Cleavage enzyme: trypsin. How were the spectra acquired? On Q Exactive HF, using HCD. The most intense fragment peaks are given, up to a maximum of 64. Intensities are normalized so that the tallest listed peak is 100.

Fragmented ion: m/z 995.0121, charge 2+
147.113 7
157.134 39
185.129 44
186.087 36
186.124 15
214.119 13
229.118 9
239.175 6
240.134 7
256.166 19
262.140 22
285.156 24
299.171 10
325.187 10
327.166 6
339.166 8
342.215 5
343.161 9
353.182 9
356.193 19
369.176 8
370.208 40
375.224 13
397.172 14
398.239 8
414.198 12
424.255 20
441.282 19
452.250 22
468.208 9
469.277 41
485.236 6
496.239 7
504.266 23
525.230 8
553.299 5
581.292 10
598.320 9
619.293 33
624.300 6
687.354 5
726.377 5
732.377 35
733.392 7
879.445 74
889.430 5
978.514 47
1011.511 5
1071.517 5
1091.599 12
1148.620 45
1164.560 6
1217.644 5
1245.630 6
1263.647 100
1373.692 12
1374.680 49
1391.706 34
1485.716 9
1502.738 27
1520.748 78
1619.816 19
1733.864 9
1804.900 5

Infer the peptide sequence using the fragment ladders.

Neutral mass 1988.010 Da (precursor m/z 995.0121, 2+).

y ions read from the C-terminal end; the starting point is water plus a proton (19.018):
y1 147.113: +128.095 = K
y2 262.140: +115.027 = D
y3 375.224: +113.084 = L/I
y4 504.266: +129.042 = E
y5 619.293: +115.027 = D
y6 732.377: +113.084 = L/I
y7 879.445: +147.068 = F
y8 978.514: +99.069 = V
y9 1091.599: +113.085 = L/I
y10 1148.620: +57.021 = G
y11 1263.647: +115.027 = a mass that would fit D
y12 1391.706: +128.059 = Q
y13 1520.748: +129.042 = E
y14 1619.816: +99.068 = V
y15 1733.864: +114.048 = N
y16 1804.900: +71.036 = A
Last y ion to MH+: 184.12 = possibly A + L/I (order not shown)

b ions: N-terminus first, starting mass one proton (1.007):
b2 185.129: +184.122 = possibly A + L/I (order not shown)
b3 256.166: +71.037 = A
b4 370.208: +114.042 = N
b5 469.277: +99.069 = V
b6 598.320: +129.043 = E
b7 726.377: +128.057 = Q
b? 1011.511: +285.134 = possibly E + R, or V + W (order not shown)

Putting the steps together: (184.122 Da)ANVEQ(115.027 Da)GLVFLDELDK. This is not a full sequence. Any L could be I.

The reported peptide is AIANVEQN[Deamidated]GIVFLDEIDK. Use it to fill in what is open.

184.122 Da is AI, whose residues add up to 184.121.
115.027 Da is N[Deamidated], whose residues add up to 115.027.
Whole peptide: calculated 1988.010 Da, measured 1988.010.

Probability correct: 99%
Annotation: 147.113 -> y1 | 157.134 -> a2 | 185.129 -> b2 | 186.087 -> int AN | 186.124 -> int NV-28 | 214.119 -> int NV | 229.118 -> int VE | 256.166 -> b3 | 262.140 -> y2 | 285.156 -> int ANV | 299.171 -> int IAN | 342.215 -> a4 | 343.161 -> int NVE | 353.182 -> b4-17 | 370.208 -> b4 | 375.224 -> y3 | 398.239 -> int IANV | 414.198 -> int ANVE | 441.282 -> a5 | 452.250 -> b5-17 | 469.277 -> b5 | 504.266 -> y4 | 581.292 -> b6-17 | 598.320 -> b6 | 619.293 -> y5 | 687.354 -> y12-18^2 | 726.377 -> b7 | 732.377 -> y6 | 879.445 -> y7 | 978.514 -> y8 | 1011.511 -> b10 | 1091.599 -> y9 | 1148.620 -> y10 | 1245.630 -> y11-18 | 1263.647 -> y11 | 1373.692 -> y12-18 | 1374.680 -> y12-17 | 1391.706 -> y12 | 1502.738 -> y13-18 | 1520.748 -> y13 | 1619.816 -> y14 | 1733.864 -> y15 | 1804.900 -> y16